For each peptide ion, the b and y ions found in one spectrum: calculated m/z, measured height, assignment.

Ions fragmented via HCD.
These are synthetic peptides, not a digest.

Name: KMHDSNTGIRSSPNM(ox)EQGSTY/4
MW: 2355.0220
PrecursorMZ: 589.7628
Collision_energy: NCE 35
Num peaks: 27
182.081 100 y1
256.618 2 b4++
260.143 4 b2
283.129 38 y2
300.134 2 b5++
357.155 3 b6++
397.202 5 b3
407.679 5 b7++
436.190 2 b8++
438.879 6 b12+++
509.244 15 b14+++
512.229 7 b4
558.256 19 b15+++
570.783 3 b10++
599.261 1 b5
601.270 5 b16+++
614.299 2 b11++
657.815 22 b12++
662.963 7 b18+++
706.341 2 b13++
713.304 2 b6
763.362 39 b14++
771.846 2 y14++
836.880 12 b15++
901.401 11 b16++
965.431 2 b17++
993.941 3 b18++

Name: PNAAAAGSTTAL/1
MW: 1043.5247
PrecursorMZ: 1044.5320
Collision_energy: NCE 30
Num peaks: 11
212.103 42 b2
283.140 100 b3
354.177 88 b4
425.214 92 b5
496.251 69 b6
553.273 35 b7
620.325 14 y7
640.305 29 b8
741.353 7 b9
842.400 11 b10
913.437 9 b11

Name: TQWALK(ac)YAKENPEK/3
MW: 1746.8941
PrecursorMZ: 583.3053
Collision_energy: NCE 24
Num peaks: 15
147.113 1 y1
230.114 31 b2
373.208 2 y3
416.193 2 b3
487.230 2 b4
574.801 4 y9++
616.294 1 y5
631.332 9 b10++
666.862 20 y11++
744.389 1 y6
759.901 100 y12++
815.426 6 y7
823.930 2 y13++
978.489 3 y8
1148.595 1 y9

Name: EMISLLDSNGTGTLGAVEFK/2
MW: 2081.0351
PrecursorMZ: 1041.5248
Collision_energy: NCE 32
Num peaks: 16
261.090 100 b2
294.181 47 y2
374.174 26 b3
423.224 48 y3
461.206 32 b4
522.292 48 y4
574.291 26 b5
593.329 24 y5
650.351 82 y6
763.435 40 y7
921.504 63 y9
1079.573 61 y11
1193.616 33 y12
1280.648 79 y13
1395.675 71 y14
1508.759 58 y15

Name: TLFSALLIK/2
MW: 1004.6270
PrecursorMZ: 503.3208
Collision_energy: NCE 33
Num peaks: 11
147.113 7 y1
215.139 37 b2
260.197 11 y2
362.207 2 b3
373.281 11 y3
396.255 2 y7++
486.365 6 y4
557.402 9 y5
644.434 35 y6
791.503 100 y7
904.587 4 y8

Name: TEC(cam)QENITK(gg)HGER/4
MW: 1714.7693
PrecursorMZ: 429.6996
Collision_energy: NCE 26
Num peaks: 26
175.119 5 y1
231.098 32 b2
249.625 6 y4++
304.162 2 y2
318.842 5 y7+++
356.856 2 y8+++
361.183 19 y3
370.694 13 y5++
391.128 10 b3
421.217 100 y6++
442.557 2 y10+++
452.538 3 b10+++
471.546 1 b11+++
477.759 67 y7++
495.900 74 y11+++
498.242 31 y4
519.187 16 b4
534.781 54 y8++
538.914 4 y12+++
599.302 22 y9++
648.229 11 b5
663.331 7 y10++
678.304 2 b10++
740.380 6 y5
762.272 9 b6
841.427 8 y6

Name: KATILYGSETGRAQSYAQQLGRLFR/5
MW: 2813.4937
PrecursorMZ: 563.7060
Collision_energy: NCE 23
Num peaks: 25
175.119 3 y1
301.187 1 b3
345.713 5 b6++
374.224 7 b7++
414.271 22 b4
417.740 2 b8++
445.272 1 y7++
513.279 10 y13+++
527.355 69 b5
532.785 3 b10++
544.820 11 y9++
565.313 2 y14+++
584.320 36 y15+++
618.003 85 y16+++
626.352 4 y10++
661.017 53 y17+++
669.867 6 y11++
690.028 38 y18+++
709.035 100 y19+++
738.894 1 b14++
747.440 11 b7
763.389 30 y20+++
782.410 3 b15++
834.472 5 b8
963.515 3 b9

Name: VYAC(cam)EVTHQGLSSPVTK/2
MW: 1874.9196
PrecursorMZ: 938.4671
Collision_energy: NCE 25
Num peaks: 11
248.160 67 y2
444.282 100 y4
618.346 33 y6
771.883 67 y14++
788.451 67 y8
807.401 100 y15++
916.510 33 y9
1053.569 67 y10
1088.483 33 b9
1154.616 67 y11
1432.653 33 b13